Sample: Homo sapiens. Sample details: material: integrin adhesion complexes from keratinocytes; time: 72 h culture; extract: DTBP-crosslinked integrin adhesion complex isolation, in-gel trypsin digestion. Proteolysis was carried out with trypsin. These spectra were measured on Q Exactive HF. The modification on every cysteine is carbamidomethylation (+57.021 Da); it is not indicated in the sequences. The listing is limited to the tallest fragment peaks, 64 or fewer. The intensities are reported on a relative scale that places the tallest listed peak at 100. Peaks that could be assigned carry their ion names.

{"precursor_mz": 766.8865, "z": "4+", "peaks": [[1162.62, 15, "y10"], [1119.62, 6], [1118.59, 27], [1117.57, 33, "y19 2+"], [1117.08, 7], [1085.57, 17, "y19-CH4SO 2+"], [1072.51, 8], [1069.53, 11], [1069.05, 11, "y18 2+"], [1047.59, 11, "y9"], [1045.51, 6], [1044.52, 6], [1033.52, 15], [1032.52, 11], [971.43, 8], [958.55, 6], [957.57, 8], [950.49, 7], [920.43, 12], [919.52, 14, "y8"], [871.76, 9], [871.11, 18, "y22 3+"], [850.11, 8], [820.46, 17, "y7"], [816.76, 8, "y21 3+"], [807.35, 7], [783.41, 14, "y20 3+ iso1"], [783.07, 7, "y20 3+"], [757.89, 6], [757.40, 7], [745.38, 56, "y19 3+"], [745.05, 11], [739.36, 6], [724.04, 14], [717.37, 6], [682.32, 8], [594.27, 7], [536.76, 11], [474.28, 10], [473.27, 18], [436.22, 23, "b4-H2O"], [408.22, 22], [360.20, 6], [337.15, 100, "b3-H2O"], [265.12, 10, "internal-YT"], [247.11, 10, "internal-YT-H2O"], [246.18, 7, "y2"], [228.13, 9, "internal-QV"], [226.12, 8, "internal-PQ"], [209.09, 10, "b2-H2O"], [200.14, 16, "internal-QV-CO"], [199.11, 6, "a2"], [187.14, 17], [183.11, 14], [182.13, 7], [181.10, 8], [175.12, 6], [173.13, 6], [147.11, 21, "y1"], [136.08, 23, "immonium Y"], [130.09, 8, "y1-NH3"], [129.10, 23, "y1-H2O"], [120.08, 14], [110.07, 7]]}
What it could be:
- EPQVYTLPPSREEM[Oxidation]TKN[Deamidated]QVSLTCLVK	0.75
- EPQVYTLPP[Oxidation]SREEMTKN[Deamidated]QVSLTCLVK	0.05
The site of the modification is ambiguous.
Neutral mass: 3063.517 Da